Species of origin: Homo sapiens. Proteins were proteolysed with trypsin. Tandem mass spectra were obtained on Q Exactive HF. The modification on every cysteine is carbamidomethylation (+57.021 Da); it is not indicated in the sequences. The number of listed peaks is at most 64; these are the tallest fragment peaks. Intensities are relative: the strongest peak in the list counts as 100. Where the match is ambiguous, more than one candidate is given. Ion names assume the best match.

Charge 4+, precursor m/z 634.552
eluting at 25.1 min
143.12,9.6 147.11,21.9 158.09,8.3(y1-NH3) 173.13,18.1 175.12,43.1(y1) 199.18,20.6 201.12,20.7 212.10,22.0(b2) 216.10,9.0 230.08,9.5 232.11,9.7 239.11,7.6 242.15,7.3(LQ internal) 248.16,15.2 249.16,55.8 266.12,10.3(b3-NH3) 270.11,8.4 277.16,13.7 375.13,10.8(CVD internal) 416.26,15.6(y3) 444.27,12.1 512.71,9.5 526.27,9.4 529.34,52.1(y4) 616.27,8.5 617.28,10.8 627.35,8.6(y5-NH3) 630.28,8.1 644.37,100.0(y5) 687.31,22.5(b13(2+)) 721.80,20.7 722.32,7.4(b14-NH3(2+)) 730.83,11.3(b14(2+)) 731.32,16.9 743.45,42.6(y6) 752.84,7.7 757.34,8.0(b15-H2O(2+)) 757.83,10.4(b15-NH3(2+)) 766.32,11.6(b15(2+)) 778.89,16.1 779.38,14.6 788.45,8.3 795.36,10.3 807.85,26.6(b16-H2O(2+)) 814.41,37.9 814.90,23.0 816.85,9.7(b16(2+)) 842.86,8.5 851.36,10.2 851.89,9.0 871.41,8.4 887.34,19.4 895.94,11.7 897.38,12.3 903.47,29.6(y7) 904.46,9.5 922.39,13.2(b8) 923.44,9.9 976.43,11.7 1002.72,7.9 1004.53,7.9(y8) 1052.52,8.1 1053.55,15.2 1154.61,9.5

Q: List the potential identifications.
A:
- NPAGECHRPPAADSATCVDLQLR - 99%

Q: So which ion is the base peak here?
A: Peak at m/z 644.37, assigned y5: the last 5 residues (DLQLR), charge 1+.

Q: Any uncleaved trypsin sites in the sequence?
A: No, none.

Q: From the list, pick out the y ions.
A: y1, y3, y4, y5, y6, y7 and y8.

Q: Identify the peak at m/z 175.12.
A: mz=175.12; ion=y1; description=the last residue (R), charge 1+